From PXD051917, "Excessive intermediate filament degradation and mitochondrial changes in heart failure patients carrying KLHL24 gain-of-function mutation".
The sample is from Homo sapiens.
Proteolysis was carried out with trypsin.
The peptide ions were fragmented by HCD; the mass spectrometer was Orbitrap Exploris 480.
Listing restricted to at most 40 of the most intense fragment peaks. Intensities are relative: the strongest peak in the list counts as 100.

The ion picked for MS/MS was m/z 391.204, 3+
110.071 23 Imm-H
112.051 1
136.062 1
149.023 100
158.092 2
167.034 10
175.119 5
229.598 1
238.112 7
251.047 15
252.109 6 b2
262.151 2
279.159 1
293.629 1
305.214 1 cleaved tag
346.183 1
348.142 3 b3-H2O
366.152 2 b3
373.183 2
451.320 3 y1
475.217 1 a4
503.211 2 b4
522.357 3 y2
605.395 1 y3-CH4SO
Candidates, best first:
1) HNNHM[+15.9949]AK[+304.2071] - very likely, 90%
PTMs: oxidation on M5 and a TMTpro tag on K7 | Elemental formula: C42[13C]7H79N15[15N]2O14S | Share of listed intensity explained: 23% | Bond coverage: 5 of 6 | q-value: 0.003 | Neutral mass: 1170.590 Da